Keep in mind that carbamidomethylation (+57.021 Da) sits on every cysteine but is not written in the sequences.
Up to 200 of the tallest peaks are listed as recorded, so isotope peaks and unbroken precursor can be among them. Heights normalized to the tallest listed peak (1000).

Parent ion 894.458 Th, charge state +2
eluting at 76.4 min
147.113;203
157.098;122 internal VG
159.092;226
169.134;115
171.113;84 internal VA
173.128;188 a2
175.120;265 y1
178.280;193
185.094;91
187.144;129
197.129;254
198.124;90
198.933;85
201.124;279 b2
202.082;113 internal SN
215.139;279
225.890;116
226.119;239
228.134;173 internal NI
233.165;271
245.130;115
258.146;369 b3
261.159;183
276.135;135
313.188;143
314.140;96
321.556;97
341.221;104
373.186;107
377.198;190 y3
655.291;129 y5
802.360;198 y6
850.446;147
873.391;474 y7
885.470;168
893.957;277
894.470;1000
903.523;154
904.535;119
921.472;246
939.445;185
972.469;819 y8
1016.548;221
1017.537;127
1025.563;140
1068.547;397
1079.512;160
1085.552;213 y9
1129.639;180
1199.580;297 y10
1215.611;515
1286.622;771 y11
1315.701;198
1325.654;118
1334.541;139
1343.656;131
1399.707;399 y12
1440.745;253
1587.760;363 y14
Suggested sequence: TVGMLSNIVAFYDMAR - probable, 90%
PTMs: none
Chemical formula: C79H126N20O23S2
Monoisotopic mass: 1786.8746 Da
Intensity explained: 40%
Bonds covered: 12 of 15
Observed mass: 1786.901 Da
Stretches of unproven order: T1-V2, Y12-D13, M14-A15

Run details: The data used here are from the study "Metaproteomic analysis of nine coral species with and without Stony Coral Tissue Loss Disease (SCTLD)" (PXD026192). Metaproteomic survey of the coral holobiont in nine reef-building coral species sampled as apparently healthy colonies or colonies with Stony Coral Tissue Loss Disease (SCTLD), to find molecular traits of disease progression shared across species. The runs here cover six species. Sample details: organism: Diploria labyrinthiformis; material: coral nubbin (tissue with skeleton). Proteolysis was carried out with trypsin. Acquired on Orbitrap Fusion Lumos.